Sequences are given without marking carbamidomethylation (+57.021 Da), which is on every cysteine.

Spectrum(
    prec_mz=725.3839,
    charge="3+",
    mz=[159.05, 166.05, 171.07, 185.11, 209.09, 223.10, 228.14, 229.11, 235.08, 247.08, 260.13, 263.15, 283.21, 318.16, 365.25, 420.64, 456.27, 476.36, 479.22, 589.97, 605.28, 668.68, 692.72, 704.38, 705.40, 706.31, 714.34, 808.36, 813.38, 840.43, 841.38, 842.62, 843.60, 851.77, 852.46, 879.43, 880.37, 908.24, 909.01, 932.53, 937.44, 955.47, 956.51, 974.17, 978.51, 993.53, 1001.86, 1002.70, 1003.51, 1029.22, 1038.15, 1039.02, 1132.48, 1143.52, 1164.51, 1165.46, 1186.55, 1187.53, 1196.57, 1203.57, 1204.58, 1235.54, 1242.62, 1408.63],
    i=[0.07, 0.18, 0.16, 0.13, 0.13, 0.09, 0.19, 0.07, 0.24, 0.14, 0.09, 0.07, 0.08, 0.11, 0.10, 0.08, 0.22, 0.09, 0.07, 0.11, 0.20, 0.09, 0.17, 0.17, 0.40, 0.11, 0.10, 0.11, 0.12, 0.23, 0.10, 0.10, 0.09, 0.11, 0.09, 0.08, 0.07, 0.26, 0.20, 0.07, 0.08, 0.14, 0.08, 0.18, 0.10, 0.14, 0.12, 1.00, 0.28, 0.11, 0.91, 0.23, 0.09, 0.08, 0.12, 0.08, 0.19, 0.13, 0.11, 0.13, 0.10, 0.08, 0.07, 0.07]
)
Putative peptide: VAGMLQR[Label:13C(6)15N(4)]PDQLDK[Label:13C(6)15N(2)]VEQYR[Label:13C(6)15N(4)]
Confidence in the match: 0.99
Elemental formula: C74[13C]18H152N18[15N]10O29S | Calculated mass: 2173.1308 Da | Error: -0.4 ppm | Share of listed intensity explained: 43% | Bonds covered: 11 of 17 | From protein: Exocyst complex component 3 (EXOC3, O60645) | Neutral mass: 2173.130 Da | Residues the ladder does not order: M4-R7, P8-D9, Q10-L11, Q16-Y17
Interpreted peaks:
171.07: b2
185.11: y1
228.14: b3
476.36: y3
589.97: y9-H2O^2+
605.28: y4
668.68: y16^3+
704.38: y5
840.43: y6
841.38: y6 13C
937.44: y7-H2O
955.47: y7
956.51: y7 13C
974.17: y15^2+
978.51: b9
993.53: y16-H2O^2+
1002.70: y16^2+
1038.15: y17^2+
1196.57: y9
1408.63: y11

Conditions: The sample was taken from Homo sapiens. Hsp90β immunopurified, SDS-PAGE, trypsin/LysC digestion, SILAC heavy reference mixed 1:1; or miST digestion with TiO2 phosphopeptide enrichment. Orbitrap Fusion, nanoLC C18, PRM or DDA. For these measurements the instrument was Orbitrap Fusion. MS2 resolution: low (0.5 m/z tolerance).